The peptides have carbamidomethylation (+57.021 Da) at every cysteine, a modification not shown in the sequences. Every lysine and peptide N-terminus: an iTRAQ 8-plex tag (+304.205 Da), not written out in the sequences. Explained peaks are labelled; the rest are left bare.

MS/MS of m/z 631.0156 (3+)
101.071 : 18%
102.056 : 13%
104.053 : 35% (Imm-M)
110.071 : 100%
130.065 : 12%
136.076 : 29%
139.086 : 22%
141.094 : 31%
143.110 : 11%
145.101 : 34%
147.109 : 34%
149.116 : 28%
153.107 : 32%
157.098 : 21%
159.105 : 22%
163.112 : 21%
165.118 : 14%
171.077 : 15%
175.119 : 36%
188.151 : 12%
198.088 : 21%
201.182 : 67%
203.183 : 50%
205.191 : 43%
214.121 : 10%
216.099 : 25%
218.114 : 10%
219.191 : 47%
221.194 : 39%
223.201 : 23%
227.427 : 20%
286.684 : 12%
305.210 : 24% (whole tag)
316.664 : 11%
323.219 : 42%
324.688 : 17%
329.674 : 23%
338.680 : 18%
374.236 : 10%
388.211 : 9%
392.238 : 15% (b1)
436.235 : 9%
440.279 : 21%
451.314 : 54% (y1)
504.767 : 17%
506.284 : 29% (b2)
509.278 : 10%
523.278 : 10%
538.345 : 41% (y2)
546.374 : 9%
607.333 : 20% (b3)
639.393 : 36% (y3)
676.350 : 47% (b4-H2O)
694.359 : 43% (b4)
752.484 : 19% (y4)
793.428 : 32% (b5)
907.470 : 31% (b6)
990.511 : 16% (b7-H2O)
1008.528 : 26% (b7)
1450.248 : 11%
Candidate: SNTSVNTMLTSK (0.99)
PTMs: only the fixed ones | Chemical formula: C65[13C]14H139N21[15N]2O27S | Error: -4.9 ppm | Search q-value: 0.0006 | Neutral mass: 1890.025 Da

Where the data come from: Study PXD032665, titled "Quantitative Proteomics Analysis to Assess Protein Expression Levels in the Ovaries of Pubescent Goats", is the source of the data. The sample material stems from Capra hircus. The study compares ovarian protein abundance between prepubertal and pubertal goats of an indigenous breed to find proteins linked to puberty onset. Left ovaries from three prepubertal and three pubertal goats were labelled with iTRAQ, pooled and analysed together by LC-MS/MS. Sample details: strain: Anhui white goat; material: ovary; itraq mix: prepubertal and pubertal ovaries. Proteins were proteolysed with trypsin. Mass spectrometer: Q Exactive HF.